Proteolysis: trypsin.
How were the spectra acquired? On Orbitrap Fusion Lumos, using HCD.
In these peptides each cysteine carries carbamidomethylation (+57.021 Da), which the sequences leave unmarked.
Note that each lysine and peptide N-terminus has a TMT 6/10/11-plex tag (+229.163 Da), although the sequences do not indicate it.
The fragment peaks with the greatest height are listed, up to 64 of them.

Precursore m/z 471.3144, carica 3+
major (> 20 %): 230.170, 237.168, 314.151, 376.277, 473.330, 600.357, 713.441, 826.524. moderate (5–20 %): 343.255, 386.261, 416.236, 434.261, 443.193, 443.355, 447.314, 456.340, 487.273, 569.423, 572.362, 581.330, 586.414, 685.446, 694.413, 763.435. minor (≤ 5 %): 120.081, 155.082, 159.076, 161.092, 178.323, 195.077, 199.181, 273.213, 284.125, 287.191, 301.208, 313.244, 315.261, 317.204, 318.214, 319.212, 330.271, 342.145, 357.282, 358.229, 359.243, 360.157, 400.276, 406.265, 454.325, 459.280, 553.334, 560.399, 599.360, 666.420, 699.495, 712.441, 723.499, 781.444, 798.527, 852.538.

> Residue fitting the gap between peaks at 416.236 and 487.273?
Subtraction gives 71.037, which matches the residue mass of alanine (A) (71.037).

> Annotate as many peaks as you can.
intact tag: 230.170
y2++: 237.168
a1: 273.213
b1: 301.208
y1: 376.277
b2: 416.236
a3: 459.280
y2: 473.330
b3: 487.273
a4: 572.362
y3: 586.414
b4: 600.357
a5: 685.446
y4: 699.495
b5: 713.441
a6: 798.527
b6: 826.524

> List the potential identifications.
ADALLIIPK, 99%

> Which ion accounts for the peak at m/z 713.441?
Ion b5 is the peak at m/z 713.441: the first 5 residues (ADALL), charge 1+.

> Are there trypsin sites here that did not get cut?
No site was missed.